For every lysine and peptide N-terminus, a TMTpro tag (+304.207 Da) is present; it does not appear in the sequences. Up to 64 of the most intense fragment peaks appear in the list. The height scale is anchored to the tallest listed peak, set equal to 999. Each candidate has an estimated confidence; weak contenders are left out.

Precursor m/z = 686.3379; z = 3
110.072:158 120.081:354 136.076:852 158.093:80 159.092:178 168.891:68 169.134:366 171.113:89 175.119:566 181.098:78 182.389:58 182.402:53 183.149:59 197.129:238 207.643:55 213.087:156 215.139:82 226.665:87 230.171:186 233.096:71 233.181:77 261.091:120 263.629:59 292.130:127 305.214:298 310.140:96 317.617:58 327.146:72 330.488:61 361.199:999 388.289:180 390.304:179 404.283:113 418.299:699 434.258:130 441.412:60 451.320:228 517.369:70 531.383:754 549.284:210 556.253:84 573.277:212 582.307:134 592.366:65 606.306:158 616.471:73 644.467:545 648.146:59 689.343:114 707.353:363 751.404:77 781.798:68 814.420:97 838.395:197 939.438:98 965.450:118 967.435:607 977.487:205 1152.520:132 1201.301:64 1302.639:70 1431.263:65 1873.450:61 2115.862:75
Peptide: EN(deam)GTMEIYQLPDWR (firm)
Mods: deamidation on N2; Chemical formula: C85[13C]7H138N20[15N]2O29S; Monoisotopic mass: 2055.9896 Da; Explained intensity: 49%; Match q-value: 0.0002; Species: Homo sapiens; Residues whose order the peaks leave open: Q9-L10, P11-D12
Peaks accounted for: 175.119: y1, 361.199: y2, 573.277: y4, 814.420: y6, 977.487: y7, 434.258: b1, 549.284: b2, 606.306: b3, 707.353: b4, 838.395: b5, 967.435: b6, 158.093: y1-NH3, 556.253: y4-NH3, 689.343: b4-H2O, 939.438: a6, 213.087: internal PD, 233.096: internal TM, 261.091: internal ME, 292.130: internal YQ, 136.076: Y immonium, 159.092: W immonium, 305.214: tag ion

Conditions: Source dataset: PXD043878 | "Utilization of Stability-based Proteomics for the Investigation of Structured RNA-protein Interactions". Material from Homo sapiens was analysed. Conditions of this sample: strain: LNCaP; material: nuclear lysate. enzyme=trypsin. Measured on Orbitrap Exploris 480 (HCD).